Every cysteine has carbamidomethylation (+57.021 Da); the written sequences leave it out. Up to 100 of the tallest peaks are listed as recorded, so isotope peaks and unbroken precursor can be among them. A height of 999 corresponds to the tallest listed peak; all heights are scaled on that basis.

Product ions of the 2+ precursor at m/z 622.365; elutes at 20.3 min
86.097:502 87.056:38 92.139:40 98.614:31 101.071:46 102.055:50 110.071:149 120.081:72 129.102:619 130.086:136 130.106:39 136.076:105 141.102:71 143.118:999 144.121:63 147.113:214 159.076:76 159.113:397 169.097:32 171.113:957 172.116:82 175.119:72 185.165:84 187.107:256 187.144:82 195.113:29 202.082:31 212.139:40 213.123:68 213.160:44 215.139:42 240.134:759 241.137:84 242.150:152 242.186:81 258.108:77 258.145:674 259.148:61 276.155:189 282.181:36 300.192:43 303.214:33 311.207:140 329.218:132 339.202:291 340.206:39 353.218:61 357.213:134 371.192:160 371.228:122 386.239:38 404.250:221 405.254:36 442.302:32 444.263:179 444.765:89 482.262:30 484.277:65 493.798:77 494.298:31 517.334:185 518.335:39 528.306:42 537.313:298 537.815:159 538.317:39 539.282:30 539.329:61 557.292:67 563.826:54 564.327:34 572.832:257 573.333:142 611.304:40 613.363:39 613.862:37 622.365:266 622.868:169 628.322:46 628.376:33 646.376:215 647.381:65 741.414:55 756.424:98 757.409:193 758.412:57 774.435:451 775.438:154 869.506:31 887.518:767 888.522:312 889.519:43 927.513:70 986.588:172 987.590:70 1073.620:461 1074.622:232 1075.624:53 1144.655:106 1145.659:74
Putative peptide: VASVIQELKEK
Match confidence: high, 99%
Next best: -
Chemical formula: C55H98N14O18; Bonds covered: 10 of 10; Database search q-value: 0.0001; Order not fixed by the main ion series: none
Peak labels: 86.097 [immonium L/I], 101.071 [immonium Q], 102.055 [immonium E], 129.102 [y1-H2O], 130.086 [y1-NH3], 130.106 [y1-H2O+i], 143.118 [a2], 144.121 [a2+i], 147.113 [y1], 159.076 [internal AS], 159.113 [internal SV-CO], 169.097 [internal SV-H2O], 171.113 [b2], 172.116 [b2+i], 185.165 [internal VI-CO], 187.107 [internal SV], 213.160 [internal VI], 240.134 [b3-H2O], 241.137 [b3-H2O+i], 242.150 [internal IQ], 242.186 [internal LK], 258.108 [internal QE], 258.145 [b3], 259.148 [b3+i], 276.155 [y2], 282.181 [internal SVI-H2O], 300.192 [internal SVI], 329.218 [a4], 339.202 [b4-H2O], 340.206 [b4-H2O+i], 353.218 [internal ELK-H2O], 357.213 [b4], 371.192 [internal IQE], 371.228 [internal ELK], 386.239 [y3-H2O], 404.250 [y3], 405.254 [y3+i], 444.263 [y7(2+)], 444.765 [y7(2+)+i], 484.277 [internal IQEL], 493.798 [y8(2+)], 494.298 [y8(2+)+i], 517.334 [y4], 518.335 [y4+i], 528.306 [y9-H2O(2+)], 537.313 [y9(2+)], 537.815 [y9(2+)+i], 538.317 [y9(2+)+2i], 563.826 [y10-H2O(2+)], 564.327 [y10-H2O(2+)+i], 572.832 [y10(2+)], 573.333 [y10(2+)+i], 613.363 [p-H2O(2+)], 613.862 [p-H2O(2+)+i], 622.365 [p(2+)], 622.868 [p(2+)+i], 646.376 [y5], 647.381 [y5+i], 756.424 [y6-H2O], 757.409 [y6-NH3], 758.412 [y6-NH3+i], 774.435 [y6], 775.438 [y6+i], 869.506 [y7-H2O], 887.518 [y7], 888.522 [y7+i], 889.519 [y7+2i], 986.588 [y8], 987.590 [y8+i], 1073.620 [y9], 1074.622 [y9+i], 1075.624 [y9+2i], 1144.655 [y10], 1145.659 [y10+i]

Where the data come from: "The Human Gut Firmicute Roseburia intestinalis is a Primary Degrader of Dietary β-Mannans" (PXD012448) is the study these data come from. Sample from Roseburia intestinalis L1-82. Sample conditions: strain: L1-82; genome: PRJNA30005; medium: YCFA with 0.5% glucose; time: mid-exponential phase. The digesting enzyme was trypsin. Note that the data were acquired on Q Exactive with HCD fragmentation.